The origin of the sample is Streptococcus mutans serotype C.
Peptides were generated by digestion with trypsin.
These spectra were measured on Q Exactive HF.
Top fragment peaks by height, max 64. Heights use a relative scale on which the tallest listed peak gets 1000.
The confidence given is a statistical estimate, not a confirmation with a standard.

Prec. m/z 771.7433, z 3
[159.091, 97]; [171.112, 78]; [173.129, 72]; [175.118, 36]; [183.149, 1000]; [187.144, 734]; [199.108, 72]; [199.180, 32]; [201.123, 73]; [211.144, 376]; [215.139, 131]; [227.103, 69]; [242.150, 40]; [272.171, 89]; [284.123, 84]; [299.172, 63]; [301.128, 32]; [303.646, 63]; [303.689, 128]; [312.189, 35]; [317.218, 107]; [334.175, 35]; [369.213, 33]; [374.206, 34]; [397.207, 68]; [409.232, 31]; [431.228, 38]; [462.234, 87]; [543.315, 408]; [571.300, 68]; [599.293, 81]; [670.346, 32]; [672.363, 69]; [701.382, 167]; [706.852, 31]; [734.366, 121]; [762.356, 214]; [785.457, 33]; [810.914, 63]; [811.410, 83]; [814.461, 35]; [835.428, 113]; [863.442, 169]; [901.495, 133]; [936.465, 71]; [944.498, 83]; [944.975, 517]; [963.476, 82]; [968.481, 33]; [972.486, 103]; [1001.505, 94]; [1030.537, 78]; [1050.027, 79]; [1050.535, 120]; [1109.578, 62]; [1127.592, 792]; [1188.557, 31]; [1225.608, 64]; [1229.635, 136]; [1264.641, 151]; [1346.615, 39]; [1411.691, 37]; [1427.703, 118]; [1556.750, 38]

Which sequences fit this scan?
TLPIYGLQYHPESIGTPEGLK (confidence 99%)

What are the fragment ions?
- 171.112: internal GL
- 173.129: internal SI-CO
- 183.149: internal LP-CO
- 187.144: a2
- 199.108: internal TP
- 201.123: internal SI
- 211.144: internal LP
- 215.139: b2
- 227.103: internal PE
- 242.150: internal LQ
- 284.123: internal PEG
- 299.172: internal GLQ
- 301.128: internal YH
- 312.189: b3
- 317.218: y3
- 334.175: internal IYG
- 369.213: internal IGTP
- 374.206: internal PIY
- 397.207: internal PEGL
- 431.228: internal PIYG
- 462.234: internal YGLQ
- 543.315: y5
- 701.382: y7
- 706.852: b12 2+
- 814.461: y8
- 835.428: b15 2+
- 863.442: y16 2+
- 901.495: y9
- 936.465: y17-NH3 2+
- 944.975: y17 2+
- 1001.505: y18 2+
- 1030.537: y10
- 1050.027: y19 2+
- 1050.535: y19 2+ iso1
- 1109.578: y11-H2O
- 1127.592: y11
- 1264.641: y12
- 1427.703: y13

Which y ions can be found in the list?
y3, y5, y7, y8, y9, y10, y11, y12, y13, y16, y17, y18 and y19.

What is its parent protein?
Aminodeoxychorismate/anthranilate synthase component II (IGS65_005265, A0AAX1K0T0), residues 157 to 177.

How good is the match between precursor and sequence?
Using the theoretical m/z of 771.7424, one obtains an error of +1.2 ppm.